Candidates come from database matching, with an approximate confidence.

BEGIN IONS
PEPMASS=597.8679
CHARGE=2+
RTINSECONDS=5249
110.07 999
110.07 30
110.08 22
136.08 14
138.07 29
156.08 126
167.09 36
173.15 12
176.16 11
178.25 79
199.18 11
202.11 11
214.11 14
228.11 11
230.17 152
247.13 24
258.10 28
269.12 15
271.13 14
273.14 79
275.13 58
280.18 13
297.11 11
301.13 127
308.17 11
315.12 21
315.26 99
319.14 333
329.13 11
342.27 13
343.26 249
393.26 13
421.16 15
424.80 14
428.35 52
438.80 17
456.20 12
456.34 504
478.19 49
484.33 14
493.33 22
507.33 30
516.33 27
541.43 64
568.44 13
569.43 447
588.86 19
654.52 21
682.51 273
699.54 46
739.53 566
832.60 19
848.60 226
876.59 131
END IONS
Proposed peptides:
1. [TMT6plex]-LLILGHHY | very high, 99%
PTMs: a TMT 6/10/11-plex tag on the N-terminus | Intensity explained: 84% | Cleavages seen: 7 of 7 | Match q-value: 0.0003 | Protein: Quinolinate synthase (nadA, B8FY93) | Location: 35-42 | Species: Desulfitobacterium hafniense | Precursor neutral mass: 1193.721 Da | Termini: one end was not made by the enzyme | Residues the ladder does not order: none
Marked peaks: immonium H 110.07, b5+ 739.53, b2+ 456.34, b3+ 569.43, y2+ 319.14, b4+ 682.51, b1+ 343.26, a6+ 848.60, intact tag 230.17, b6+ 876.59, y2-H2O+ 301.13, a1+ 315.26, a3+ 541.43, int(HH) 275.13, a2+ 428.35, b7++ 507.33, int(HH-CO) 247.13, a4+ 654.52, precursor-H2O++ 588.86, b6++ 438.80, immonium Y 136.08, y3+ 456.20, int(LGH) 308.17

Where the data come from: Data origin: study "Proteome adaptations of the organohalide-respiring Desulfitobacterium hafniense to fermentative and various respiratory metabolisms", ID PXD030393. The analysed material came from Desulfitobacterium hafniense DCB-2. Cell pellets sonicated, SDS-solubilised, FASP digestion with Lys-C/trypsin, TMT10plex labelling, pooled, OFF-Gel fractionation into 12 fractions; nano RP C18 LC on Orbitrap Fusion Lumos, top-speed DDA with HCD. Conditions of this sample: strain: DCB-2; material: cells; extract: OFF-Gel peptide fraction; fraction: 10. Digestion was done with trypsin. How were the spectra acquired? On Orbitrap Fusion Lumos, using HCD.